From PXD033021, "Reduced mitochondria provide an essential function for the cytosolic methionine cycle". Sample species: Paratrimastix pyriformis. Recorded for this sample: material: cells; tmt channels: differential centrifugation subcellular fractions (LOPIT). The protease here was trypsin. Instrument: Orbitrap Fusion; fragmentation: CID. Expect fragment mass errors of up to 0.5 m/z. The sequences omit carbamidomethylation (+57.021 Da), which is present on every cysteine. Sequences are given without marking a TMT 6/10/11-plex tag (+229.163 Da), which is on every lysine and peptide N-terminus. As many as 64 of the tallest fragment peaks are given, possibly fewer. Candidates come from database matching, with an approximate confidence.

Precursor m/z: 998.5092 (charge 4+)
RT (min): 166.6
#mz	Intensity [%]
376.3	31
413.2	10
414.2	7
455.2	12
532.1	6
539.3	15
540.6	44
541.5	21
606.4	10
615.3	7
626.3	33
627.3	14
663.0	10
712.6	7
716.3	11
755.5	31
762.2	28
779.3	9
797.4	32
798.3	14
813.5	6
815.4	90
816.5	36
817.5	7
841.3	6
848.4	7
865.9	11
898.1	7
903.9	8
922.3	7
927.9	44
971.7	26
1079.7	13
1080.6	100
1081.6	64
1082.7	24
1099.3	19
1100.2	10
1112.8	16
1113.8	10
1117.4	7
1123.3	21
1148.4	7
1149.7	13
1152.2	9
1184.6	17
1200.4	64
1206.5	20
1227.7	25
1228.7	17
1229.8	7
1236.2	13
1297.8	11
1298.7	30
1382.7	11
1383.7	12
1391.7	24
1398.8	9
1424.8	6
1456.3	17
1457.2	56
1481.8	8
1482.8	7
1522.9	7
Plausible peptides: {"AQADTVPSLDPVVASCDQLVANIDAMPDLESYK": "90%"}
Modified residues: only the fixed ones
Calculated mass: 3990.0008 Da
Explained intensity: 48%
Bonds covered: 16 of 32
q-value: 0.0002
Protein: Uncharacterized protein (PAPYR_757, A0ABQ8UYV0)
Position in protein: 747-779
Taxon: Paratrimastix pyriformis
Stretches of unproven order: A1-D4, P7-D10, A14-L19, A21-I23, D24-A25, P27-L29
Marked peaks: [(376.3, "y1"), (539.3, "y2"), (626.3, "y3"), (755.5, "y4"), (1080.6, "y7"), (606.4, "y8++"), (848.4, "y13++"), (898.1, "y14++"), (1382.7, "y23++"), (615.3, "b4"), (716.3, "b5"), (815.4, "b6"), (1227.7, "b10"), (663.0, "b11++"), (712.6, "b12++"), (1522.9, "b13"), (1099.3, "b19++"), (1297.8, "b23++"), (1456.3, "b26++"), (797.4, "b6-H2O or b14++"), (627.3, "y3 isotope"), (816.5, "b6 isotope"), (1081.6, "y7 isotope"), (1228.7, "b10 isotope")]